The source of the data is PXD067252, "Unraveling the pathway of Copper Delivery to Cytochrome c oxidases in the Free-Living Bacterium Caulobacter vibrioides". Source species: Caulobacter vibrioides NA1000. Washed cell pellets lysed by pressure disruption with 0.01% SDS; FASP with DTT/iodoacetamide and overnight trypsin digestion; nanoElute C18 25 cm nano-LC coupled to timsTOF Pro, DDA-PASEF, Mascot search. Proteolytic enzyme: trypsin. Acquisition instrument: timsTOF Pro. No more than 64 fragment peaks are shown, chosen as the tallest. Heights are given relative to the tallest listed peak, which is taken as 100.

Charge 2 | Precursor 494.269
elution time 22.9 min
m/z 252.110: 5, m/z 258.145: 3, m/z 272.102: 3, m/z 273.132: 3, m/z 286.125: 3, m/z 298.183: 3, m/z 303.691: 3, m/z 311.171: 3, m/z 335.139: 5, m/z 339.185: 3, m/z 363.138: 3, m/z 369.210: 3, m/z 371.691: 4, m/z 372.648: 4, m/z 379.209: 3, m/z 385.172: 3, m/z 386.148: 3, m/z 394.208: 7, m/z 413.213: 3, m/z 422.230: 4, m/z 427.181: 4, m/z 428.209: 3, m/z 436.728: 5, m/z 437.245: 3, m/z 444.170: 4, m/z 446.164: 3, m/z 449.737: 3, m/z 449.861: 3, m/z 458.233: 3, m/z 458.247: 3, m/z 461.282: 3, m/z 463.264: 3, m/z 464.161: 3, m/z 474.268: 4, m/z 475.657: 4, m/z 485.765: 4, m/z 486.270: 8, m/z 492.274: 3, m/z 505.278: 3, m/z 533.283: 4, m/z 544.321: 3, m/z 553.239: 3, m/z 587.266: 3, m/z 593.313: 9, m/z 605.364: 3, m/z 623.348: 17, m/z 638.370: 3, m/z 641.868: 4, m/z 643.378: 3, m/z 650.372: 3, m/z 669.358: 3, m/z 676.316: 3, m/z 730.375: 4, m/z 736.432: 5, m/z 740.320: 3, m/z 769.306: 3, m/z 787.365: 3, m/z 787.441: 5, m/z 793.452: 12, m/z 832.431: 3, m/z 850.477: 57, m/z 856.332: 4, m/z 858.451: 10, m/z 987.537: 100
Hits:
1. HGGISVVYR (70%)
2. HGGLSVVYR (30%)
Leucine and isoleucine cannot be told apart here.
Identified fragments (top candidate): 437.245 [y3], 623.348 [y5], 736.432 [y6], 793.452 [y7], 850.477 [y8], 252.110 [b3], 650.372 [b7], 533.283 [b6-H2O], 485.765 [prec-NH3++], 987.537 [prec], 258.145 [int(GIS)]